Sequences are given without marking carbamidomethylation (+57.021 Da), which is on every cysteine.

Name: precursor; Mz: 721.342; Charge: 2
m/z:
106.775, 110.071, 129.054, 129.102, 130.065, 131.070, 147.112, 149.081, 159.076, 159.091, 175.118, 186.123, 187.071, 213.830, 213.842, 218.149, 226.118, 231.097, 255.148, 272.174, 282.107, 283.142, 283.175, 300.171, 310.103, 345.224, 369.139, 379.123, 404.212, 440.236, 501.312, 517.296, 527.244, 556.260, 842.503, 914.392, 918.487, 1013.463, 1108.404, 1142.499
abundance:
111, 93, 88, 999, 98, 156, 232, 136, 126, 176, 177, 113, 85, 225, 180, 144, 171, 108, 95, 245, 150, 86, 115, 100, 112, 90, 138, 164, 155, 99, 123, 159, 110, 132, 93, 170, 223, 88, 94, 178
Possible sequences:
* WLEVSEEEHQR	very high
Calculated monoisotopic mass: 1440.6634 Da
Matched intensity: 21%
Backbone bonds with an ion: 5 of 10
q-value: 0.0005
From protein: Ribosome biogenesis protein BOP1 (Bop1, P97452)
Organism: Mus musculus
Observed mass: 1440.669 Da
Order taken from the database: W1-L2, S5-E8, H9-Q10
Interpreted peaks:
* 175.118 = y1
* 440.236 = y3
* 914.392 = y7
* 1013.463 = y8
* 1142.499 = y9
* 300.171 = b2
* 272.174 = a2
* 110.071 = immonium H
* 159.091 = immonium W

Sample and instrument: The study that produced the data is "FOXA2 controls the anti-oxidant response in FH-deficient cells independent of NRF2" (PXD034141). The sample comes from Mus musculus. Proteins were digested with trypsin. The fragmentation method was HCD, and the measurements were made on Q Exactive HF.